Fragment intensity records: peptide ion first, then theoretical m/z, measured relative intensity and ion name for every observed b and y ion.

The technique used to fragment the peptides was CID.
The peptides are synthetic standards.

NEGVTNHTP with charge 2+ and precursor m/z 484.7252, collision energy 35
217.118: 20 = y2
234.614: 30 = y4++
244.093: 490 = b2
285.138: 50 = y5++
301.114: 420 = b3
334.672: 100 = y6++
354.177: 120 = y3
363.182: 100 = y7++
400.183: 690 = b4
427.194: 470 = b8++
569.268: 1000 = y5
615.273: 20 = b6
668.336: 140 = y6
725.358: 960 = y7
752.332: 60 = b7
853.380: 180 = b8
854.400: 130 = y8

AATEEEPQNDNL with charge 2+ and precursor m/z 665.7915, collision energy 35
246.145: 20 = y2
361.172: 20 = y3
373.172: 20 = b4
475.215: 80 = y4
502.214: 140 = b5
603.273: 30 = y5
631.257: 850 = b6
700.326: 1000 = y6
829.369: 160 = y7
856.368: 100 = b8
958.411: 40 = y8
970.411: 70 = b9
1085.438: 40 = b10
1087.454: 10 = y9
1199.481: 30 = b11

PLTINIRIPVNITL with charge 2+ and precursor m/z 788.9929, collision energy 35
233.150: 20 = y2
312.192: 40 = b3
425.276: 30 = b4
460.277: 30 = y4
461.298: 20 = b8++
509.824: 30 = b9++
539.319: 60 = b5
559.345: 180 = y5
616.380: 1000 = b11++
652.403: 80 = b6
656.398: 450 = y6
672.922: 970 = b12++
683.924: 20 = y12++
723.446: 540 = b13++
740.466: 30 = y13++
769.482: 140 = y7
808.504: 220 = b7
921.588: 740 = b8
925.583: 170 = y8
1018.641: 30 = b9
1038.667: 70 = y9
1117.709: 180 = b10
1152.710: 80 = y10
1231.752: 140 = b11
1344.836: 120 = b12
1366.842: 60 = y12

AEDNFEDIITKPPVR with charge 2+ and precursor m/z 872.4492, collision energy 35
371.240: 20 = y3
468.293: 1000 = y4
519.819: 10 = y9++
577.225: 40 = b5
584.340: 10 = y10++
596.388: 160 = y5
657.874: 30 = y11++
697.436: 330 = y6
706.268: 40 = b6
714.896: 280 = y12++
772.409: 190 = y13++
785.393: 20 = b14++
810.520: 320 = y7
821.295: 90 = b7
836.931: 20 = y14++
923.604: 230 = y8
934.379: 120 = b8
1038.631: 180 = y9
1047.463: 150 = b9
1148.511: 70 = b10
1167.673: 150 = y10
1276.606: 140 = b11
1314.742: 30 = y11
1569.780: 50 = b14

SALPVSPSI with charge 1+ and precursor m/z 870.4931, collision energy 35
316.187: 100 = y3
403.219: 140 = y4
468.282: 40 = b5
555.314: 400 = b6
599.340: 1000 = y6
652.366: 20 = b7
712.424: 180 = y7
739.398: 50 = b8

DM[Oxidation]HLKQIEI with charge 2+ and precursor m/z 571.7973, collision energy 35
261.145: 50 = y2
263.070: 20 = b2
374.229: 20 = y3
385.187: 30 = b6++
400.129: 50 = b3
440.766: 270 = y7++
441.729: 110 = b7++
502.287: 30 = y4
506.250: 1000 = b8++
513.213: 120 = b4
514.284: 220 = y8++
630.382: 100 = y5
641.308: 50 = b5
743.466: 40 = y6
769.366: 50 = b6
880.525: 110 = y7
882.450: 310 = b7
1011.493: 50 = b8

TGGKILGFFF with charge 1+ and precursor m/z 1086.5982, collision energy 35
344.193: 50 = b4
457.277: 220 = b5
570.361: 280 = b6
627.382: 140 = b7
630.329: 20 = y5
743.413: 40 = y6
774.451: 920 = b8
871.508: 30 = y7
921.519: 1000 = b9
928.529: 60 = y8

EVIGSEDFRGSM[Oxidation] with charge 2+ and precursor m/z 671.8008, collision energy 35
229.118: 60 = b2
253.085: 10 = y2
310.107: 40 = y3
342.202: 40 = b3
399.224: 20 = b4
429.177: 10 = y7++
466.208: 100 = y4
472.693: 30 = y8++
486.256: 20 = b5
501.203: 130 = y9++
557.745: 1000 = y10++
589.278: 20 = b11++
607.280: 40 = y11++
613.276: 120 = y5
615.298: 80 = b6
728.303: 220 = y6
730.325: 30 = b7
857.346: 160 = y7
877.394: 20 = b8
944.378: 120 = y8
1001.399: 360 = y9
1033.495: 50 = b9
1114.483: 80 = y10
1177.548: 40 = b11

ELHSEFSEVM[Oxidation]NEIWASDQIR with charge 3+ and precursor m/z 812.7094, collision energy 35
288.203: 40 = y2
416.262: 50 = y3
438.222: 60 = y7++
494.764: 40 = y8++
529.743: 20 = b9++
531.289: 160 = y4
596.267: 10 = b5
603.261: 40 = b10++
616.307: 10 = y10++
618.321: 430 = y5
660.282: 60 = b11++
689.358: 510 = y6
724.804: 260 = b12++
739.359: 50 = y12++
743.336: 30 = b6
781.346: 740 = b13++
803.880: 30 = y13++
830.368: 10 = b7
847.396: 20 = y14++
874.385: 350 = b14++
875.437: 1000 = y7
909.904: 390 = b15++
953.420: 210 = b16++
959.411: 40 = b8
988.521: 240 = y8
1010.933: 50 = b17++
1058.479: 70 = b9
1074.963: 100 = b18++
1117.564: 30 = y9
1131.505: 250 = b19++
1205.514: 40 = b10
1231.607: 30 = y10
1448.600: 40 = b12
1561.684: 30 = b13

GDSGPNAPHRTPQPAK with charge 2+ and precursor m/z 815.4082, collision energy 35
315.203: 100 = y3
516.291: 20 = y9++
540.314: 50 = y5
599.242: 20 = b7
641.362: 40 = y6
657.357: 40 = y12++
658.311: 70 = b13++
685.868: 40 = y13++
706.837: 40 = b14++
729.384: 1000 = y14++
742.355: 120 = b15++
797.463: 330 = y7
833.354: 40 = b9
934.522: 20 = y8
989.455: 70 = b10
1031.574: 180 = y9
1090.502: 80 = b11
1102.612: 30 = y10
1315.614: 190 = b13

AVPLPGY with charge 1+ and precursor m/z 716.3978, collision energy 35
268.166: 20 = b3
336.155: 650 = y3
381.250: 70 = b4
535.324: 30 = b6
546.292: 1000 = y5

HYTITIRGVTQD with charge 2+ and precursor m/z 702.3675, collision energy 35
262.103: 10 = y2
301.130: 480 = b2
363.151: 50 = y3
402.177: 60 = b3
443.251: 30 = b7++
471.761: 40 = b8++
501.783: 20 = y9++
515.261: 60 = b4
519.241: 30 = y5
521.296: 50 = b9++
552.306: 20 = y10++
571.819: 130 = b10++
616.309: 60 = b5
633.838: 190 = y11++
635.849: 150 = b11++
675.342: 190 = y6
729.393: 30 = b6
788.426: 90 = y7
885.494: 70 = b7
889.474: 240 = y8
942.516: 20 = b8
1002.558: 210 = y9
1041.584: 150 = b9
1103.605: 1000 = y10
1142.632: 40 = b10
1266.669: 190 = y11